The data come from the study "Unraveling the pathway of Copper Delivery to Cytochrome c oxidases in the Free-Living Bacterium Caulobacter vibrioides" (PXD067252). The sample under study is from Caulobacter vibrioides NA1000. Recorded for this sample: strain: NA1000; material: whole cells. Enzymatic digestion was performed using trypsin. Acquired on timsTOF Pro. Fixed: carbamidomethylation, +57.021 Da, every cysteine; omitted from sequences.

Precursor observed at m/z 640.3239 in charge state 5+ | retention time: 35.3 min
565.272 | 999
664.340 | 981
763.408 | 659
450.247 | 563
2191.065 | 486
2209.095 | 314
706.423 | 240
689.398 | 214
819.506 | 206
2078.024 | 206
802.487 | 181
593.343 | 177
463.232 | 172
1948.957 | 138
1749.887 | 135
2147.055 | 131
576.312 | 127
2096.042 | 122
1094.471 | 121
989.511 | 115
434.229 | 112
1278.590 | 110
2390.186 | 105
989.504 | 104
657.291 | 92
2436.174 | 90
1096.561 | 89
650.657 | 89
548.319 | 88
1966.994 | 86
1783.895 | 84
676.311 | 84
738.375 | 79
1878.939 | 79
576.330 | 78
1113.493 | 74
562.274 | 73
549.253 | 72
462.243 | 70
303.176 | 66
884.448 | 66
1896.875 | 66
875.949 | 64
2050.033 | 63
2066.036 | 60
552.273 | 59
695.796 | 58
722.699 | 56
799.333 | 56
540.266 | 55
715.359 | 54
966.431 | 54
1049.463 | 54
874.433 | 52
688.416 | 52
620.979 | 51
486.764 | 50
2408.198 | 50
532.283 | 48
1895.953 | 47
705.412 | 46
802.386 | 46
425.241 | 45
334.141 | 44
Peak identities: y3 +AGR (303.18) | y4 +F (450.25) | y5 +D (565.27) | y6 +V (664.34) | y7 +V (763.41) | y9 +PE (989.50) | y10++ +N (552.27) | b5 (593.34) | b6 +L (706.42) | b7 +I (819.51) | b15++ (884.45) | b16 +Q (1895.95) | b17 +A (1966.99) | b19 +QN (2209.10) | y8-H2O (874.43) | b4-H2O (462.24) | b4-NH3 (463.23) | b5-NH3 (576.31) | b6-H2O (688.42) | b6-NH3 (689.40) | b7-NH3 (802.49) | b15-H2O (1749.89) | b16-NH3 (1878.94) | b17-H2O (1948.96) | b18-NH3 (2078.02) | b19-H2O (2191.07) | int(DFA) (334.14) | int(PEVV) (425.24) | int(PEVVD) (540.27) | int(PHQAQ) (562.27) | int(PHQAQN) (676.31)
Suggested sequence: QLTHLLIYNNGEHPHQAQNPEVVDFAGR
Assignment confidence: 90%
PTMs: none; Elemental formula: C141H213N43O43; Precursor mass error: +0.9 ppm; Matched intensity: 73%; Cleavages seen: 13 of 27; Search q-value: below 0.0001; Taxon: Caulobacter vibrioides; Stretches of unproven order: Q1-L5, Y8-H15, P20-E21, A26-R28